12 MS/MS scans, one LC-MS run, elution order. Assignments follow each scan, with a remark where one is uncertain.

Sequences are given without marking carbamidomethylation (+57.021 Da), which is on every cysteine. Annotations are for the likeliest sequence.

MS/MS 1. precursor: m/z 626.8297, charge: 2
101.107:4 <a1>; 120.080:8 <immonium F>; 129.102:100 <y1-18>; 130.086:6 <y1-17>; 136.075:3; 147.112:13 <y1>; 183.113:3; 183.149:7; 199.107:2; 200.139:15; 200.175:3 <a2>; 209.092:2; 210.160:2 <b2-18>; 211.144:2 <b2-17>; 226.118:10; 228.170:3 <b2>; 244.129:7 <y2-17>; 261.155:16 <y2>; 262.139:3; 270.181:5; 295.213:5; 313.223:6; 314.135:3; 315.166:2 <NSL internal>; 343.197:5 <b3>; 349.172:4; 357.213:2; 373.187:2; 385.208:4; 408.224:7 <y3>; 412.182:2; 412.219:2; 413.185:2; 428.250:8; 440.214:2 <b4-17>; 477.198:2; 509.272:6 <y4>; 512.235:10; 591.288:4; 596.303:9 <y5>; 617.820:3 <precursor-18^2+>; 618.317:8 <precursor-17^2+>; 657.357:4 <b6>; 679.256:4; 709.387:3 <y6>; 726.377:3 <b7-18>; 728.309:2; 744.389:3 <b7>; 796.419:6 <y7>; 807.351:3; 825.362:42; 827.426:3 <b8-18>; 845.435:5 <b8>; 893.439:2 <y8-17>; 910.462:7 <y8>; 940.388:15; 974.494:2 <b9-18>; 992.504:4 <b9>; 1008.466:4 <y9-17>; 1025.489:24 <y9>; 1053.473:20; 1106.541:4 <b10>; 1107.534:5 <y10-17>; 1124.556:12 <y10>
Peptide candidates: {"KVDNSLSTFNK": "confident, 99%"}
Apparently also in the isolation window: AKLDPTDYSDK (2+), giving b2 200.139, y2 262.139, b3 313.223, y3 349.172, b4 428.250, y4 512.235, y6 728.309, y7 825.362, y8 940.388, y9 1053.473

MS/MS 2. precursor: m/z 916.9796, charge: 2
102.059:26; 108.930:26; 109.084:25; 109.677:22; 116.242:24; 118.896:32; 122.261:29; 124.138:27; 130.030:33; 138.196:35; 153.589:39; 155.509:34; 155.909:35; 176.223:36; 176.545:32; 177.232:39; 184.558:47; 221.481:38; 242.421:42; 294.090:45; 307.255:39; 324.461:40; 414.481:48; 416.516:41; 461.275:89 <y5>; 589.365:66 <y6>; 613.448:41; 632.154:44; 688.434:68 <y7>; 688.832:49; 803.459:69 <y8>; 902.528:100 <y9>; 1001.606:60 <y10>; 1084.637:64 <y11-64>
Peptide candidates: {"LANGSNQM[+15.9949]VVDVKGTGVK": "fairly confident, 90%"}

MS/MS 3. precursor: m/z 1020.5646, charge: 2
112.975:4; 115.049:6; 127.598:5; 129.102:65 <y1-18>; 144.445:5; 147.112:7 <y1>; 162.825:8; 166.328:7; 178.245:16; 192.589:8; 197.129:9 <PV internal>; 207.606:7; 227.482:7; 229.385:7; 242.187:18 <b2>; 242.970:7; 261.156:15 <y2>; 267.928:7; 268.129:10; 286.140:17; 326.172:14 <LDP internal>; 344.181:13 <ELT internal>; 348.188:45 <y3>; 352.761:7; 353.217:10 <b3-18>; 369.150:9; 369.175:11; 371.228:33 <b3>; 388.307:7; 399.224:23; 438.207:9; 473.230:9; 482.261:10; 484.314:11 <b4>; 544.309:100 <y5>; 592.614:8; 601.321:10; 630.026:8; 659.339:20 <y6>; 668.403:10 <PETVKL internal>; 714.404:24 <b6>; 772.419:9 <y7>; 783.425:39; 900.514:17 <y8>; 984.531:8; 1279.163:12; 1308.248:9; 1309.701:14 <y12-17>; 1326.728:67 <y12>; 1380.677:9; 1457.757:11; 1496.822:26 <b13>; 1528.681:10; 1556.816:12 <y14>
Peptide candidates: {"IKELTEPETVKLDPVSNK": "confident, 99%"}

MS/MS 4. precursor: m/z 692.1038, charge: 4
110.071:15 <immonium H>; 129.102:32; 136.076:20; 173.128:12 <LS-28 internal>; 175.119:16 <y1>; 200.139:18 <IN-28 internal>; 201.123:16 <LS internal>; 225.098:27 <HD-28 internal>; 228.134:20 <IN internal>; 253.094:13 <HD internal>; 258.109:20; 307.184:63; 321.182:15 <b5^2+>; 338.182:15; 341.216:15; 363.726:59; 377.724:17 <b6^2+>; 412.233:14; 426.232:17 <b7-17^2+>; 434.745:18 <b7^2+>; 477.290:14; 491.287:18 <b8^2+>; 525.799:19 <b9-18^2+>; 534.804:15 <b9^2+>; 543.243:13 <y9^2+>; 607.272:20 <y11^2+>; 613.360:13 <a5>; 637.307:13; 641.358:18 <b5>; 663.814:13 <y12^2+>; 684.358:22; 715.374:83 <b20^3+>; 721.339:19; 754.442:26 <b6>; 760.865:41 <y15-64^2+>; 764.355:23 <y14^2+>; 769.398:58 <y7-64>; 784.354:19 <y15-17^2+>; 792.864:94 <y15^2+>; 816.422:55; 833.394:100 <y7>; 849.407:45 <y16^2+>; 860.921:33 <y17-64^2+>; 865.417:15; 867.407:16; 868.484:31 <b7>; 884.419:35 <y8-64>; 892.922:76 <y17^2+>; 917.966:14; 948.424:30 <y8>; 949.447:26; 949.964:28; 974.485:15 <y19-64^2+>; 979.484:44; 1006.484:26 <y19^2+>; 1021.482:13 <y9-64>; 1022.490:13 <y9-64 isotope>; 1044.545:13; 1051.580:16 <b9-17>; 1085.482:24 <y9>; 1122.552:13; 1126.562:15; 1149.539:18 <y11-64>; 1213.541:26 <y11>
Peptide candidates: {"RKPCVINLSLGSNLGAHDPNSVM[+15.9949]NR": "confident, 99%"}
Apparently also in the isolation window: AGEFYTPQEVSR (2+), giving b3 258.109, y7 816.422, y8 979.484, y9 1126.562

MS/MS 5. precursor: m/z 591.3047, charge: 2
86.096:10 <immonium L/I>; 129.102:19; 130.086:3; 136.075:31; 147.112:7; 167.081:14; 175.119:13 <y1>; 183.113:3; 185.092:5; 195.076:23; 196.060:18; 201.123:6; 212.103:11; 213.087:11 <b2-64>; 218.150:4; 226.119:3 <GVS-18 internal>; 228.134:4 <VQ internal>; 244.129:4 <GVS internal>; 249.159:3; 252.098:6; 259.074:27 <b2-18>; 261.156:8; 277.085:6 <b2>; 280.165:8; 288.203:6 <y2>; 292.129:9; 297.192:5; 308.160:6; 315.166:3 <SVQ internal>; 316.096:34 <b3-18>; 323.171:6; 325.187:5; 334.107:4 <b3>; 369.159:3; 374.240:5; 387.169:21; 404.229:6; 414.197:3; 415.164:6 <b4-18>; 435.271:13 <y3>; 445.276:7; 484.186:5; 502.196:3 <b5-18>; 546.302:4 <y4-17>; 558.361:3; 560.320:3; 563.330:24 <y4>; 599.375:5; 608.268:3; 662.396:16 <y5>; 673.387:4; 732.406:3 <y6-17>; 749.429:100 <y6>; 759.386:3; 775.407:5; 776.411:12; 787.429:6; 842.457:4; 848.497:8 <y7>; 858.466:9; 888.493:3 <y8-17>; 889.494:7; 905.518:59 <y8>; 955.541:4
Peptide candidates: {"EM[+15.9949]GVSVQFIR": "confident, 99%"}
Apparently also in the isolation window: AGYLNTGVWAK (2+), giving y1 147.112, y2 218.150, b3 292.129, y3 404.229, y5 560.320, y7 775.407

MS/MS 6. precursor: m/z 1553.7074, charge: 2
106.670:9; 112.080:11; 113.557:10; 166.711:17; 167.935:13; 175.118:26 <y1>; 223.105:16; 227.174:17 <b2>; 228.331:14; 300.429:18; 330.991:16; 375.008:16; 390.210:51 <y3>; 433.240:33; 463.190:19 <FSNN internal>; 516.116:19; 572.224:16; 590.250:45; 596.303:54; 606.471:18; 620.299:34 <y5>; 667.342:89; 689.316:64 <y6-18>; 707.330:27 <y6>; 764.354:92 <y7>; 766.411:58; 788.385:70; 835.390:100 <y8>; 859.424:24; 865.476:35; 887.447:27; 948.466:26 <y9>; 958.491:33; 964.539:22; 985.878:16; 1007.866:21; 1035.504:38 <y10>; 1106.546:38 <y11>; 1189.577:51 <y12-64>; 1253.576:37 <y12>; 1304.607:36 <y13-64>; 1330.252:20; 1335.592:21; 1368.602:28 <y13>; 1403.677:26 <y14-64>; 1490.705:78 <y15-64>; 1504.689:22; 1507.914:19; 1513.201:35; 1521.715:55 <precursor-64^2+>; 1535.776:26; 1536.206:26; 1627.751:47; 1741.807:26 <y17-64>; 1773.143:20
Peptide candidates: {"ILFSNNFSTNYNHSVDM[+15.9949]ASIAGSTESQR": "fairly confident, 90%"}

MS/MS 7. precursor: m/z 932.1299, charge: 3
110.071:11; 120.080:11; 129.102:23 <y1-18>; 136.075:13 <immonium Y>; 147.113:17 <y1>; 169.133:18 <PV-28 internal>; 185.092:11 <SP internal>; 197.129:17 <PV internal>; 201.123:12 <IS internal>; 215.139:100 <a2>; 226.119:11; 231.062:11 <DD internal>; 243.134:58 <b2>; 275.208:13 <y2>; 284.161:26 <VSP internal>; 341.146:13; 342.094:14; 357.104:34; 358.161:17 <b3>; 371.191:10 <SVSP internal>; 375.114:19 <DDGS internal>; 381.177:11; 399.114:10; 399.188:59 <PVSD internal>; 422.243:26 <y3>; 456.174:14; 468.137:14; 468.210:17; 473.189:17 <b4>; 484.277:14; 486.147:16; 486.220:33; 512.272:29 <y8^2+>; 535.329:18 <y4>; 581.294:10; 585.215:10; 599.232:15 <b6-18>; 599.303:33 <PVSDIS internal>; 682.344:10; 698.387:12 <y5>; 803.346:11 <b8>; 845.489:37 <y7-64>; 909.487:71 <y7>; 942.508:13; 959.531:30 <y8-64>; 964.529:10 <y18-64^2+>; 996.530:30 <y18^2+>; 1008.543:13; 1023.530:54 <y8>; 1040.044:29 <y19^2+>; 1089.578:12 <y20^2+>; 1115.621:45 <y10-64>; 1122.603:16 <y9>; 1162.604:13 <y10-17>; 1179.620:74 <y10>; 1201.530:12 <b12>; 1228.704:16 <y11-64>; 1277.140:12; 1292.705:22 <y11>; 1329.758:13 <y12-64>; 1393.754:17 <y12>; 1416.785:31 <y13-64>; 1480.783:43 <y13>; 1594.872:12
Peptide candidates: {"IEDDGSVSPVSDISTLGVNPNYLM[+15.9949]KK": "confident, 99%"}

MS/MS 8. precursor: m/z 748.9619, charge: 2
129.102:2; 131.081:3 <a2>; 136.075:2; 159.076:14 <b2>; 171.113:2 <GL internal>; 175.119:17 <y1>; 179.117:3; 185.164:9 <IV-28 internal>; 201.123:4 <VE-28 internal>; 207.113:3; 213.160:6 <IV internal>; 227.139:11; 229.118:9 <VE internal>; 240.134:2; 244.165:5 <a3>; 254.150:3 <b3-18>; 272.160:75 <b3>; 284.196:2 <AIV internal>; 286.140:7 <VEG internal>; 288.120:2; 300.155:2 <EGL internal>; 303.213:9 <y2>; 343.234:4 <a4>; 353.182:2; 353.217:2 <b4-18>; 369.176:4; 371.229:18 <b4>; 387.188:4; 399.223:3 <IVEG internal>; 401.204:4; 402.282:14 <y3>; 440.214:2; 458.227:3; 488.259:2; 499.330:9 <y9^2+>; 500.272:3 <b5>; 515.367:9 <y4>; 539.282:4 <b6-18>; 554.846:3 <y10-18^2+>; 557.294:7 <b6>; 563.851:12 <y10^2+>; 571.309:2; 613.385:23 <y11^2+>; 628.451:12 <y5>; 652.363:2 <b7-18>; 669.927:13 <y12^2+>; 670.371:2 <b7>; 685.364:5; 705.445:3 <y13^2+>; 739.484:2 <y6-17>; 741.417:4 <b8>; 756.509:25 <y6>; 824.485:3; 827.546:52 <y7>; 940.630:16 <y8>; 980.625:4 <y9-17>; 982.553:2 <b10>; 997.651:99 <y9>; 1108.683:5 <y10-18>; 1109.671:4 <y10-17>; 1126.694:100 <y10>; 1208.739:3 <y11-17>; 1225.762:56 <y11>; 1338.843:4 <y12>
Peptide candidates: {"SAIVEGLAQLIVKR": "confident, 99%"}

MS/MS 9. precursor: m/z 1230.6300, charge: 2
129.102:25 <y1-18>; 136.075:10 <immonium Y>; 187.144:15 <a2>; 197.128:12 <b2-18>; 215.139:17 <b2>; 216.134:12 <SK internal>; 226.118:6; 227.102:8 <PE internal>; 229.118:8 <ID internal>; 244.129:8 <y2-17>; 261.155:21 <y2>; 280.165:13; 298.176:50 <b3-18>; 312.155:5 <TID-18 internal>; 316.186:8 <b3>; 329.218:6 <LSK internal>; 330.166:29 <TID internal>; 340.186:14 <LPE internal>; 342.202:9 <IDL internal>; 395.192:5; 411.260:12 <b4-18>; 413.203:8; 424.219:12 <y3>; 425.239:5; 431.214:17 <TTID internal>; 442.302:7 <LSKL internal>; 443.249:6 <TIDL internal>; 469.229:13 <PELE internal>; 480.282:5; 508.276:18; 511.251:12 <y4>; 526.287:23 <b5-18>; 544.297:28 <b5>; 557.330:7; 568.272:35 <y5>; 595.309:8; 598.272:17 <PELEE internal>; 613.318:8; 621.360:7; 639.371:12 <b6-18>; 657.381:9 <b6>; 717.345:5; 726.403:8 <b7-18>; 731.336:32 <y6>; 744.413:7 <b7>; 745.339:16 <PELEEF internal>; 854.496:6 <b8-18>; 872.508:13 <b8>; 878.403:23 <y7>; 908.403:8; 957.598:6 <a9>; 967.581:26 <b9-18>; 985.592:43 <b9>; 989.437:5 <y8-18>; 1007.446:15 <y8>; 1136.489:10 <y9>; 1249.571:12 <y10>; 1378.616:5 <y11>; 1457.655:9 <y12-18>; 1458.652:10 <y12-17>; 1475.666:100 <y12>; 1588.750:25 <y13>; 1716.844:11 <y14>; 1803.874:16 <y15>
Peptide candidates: {"LTTIDLSKLPELEEFYGSYNK": "confident, 99%"}

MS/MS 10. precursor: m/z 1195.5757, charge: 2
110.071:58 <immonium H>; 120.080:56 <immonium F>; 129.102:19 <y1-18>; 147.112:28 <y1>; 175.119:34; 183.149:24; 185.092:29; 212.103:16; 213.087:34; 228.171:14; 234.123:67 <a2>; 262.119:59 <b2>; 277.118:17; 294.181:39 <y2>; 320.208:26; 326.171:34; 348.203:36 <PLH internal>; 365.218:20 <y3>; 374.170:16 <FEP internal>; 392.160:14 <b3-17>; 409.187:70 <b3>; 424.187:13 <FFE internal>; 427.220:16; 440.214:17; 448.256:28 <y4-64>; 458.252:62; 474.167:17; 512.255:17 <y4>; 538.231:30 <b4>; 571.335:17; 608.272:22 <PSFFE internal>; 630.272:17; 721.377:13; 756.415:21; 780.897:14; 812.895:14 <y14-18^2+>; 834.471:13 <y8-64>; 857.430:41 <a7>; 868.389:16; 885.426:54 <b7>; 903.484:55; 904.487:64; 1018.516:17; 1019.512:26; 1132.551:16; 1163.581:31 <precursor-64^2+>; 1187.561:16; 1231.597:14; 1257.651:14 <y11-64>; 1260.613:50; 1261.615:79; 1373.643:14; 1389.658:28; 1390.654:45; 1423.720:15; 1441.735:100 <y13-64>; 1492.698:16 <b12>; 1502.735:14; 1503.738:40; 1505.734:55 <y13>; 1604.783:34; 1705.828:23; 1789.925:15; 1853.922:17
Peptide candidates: {"NFFEPLHPSFFELTTAM[+15.9949]AFK": "fairly confident, 90%"}
Apparently also in the isolation window: DPINDQTTLEGANDFGQLPWR (2+), giving y1 175.119, b2 213.087, b3 326.171, b4 440.214, y3 458.252, y4 571.335, y6 756.415, y7 903.484, y8 1018.516, y9 1132.551, y11 1260.613, y12 1389.658, y13 1502.735

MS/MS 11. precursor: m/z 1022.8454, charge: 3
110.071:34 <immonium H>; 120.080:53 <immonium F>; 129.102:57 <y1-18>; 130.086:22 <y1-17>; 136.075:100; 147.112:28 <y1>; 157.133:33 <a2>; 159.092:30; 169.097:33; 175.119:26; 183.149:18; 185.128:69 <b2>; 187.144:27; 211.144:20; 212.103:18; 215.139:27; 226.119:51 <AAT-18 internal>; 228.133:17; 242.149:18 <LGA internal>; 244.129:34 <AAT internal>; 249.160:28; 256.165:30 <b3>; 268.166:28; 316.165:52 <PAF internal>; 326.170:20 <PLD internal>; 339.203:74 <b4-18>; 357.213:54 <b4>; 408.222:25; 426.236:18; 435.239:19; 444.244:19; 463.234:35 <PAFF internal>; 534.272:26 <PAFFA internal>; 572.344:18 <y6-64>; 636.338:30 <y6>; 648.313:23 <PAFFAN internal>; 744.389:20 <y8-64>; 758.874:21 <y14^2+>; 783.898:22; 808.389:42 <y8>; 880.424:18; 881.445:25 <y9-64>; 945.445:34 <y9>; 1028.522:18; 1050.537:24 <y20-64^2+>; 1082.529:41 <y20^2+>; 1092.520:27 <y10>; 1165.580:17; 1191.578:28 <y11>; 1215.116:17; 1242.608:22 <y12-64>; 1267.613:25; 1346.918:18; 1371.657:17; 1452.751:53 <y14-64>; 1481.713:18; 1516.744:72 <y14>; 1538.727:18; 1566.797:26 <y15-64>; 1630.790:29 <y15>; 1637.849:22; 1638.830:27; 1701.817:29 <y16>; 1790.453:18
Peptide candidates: {"IAATLSSTGTPAFFANPLDVFHGDLGAM[+15.9949]TK": "fairly confident, 90%"}

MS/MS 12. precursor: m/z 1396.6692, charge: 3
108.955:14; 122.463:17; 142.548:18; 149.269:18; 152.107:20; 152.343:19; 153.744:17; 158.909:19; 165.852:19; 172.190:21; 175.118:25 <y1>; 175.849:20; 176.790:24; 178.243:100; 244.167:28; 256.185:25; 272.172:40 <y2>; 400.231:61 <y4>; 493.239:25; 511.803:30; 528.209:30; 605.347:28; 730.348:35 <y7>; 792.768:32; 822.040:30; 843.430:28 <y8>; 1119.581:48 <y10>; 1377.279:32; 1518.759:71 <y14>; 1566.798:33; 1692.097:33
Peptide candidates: {"VPNSQFIQM[+15.9949]TSNM[+15.9949]DLQYSPIETIGDNIYLLTNDGAPR": "tentative, 60%"}

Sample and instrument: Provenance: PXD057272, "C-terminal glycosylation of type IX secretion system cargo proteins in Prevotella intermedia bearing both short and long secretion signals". The sample analysed here came from Prevotella intermedia ATCC 25611 = DSM 20706. Experimental condition: strain: ATCC 25611; medium: brain-heart infusion and tryptic soy broth with hemin, vitamin K and cysteine; time: 24 h growth. Digest: trypsin. Source instrument: Orbitrap Fusion Lumos.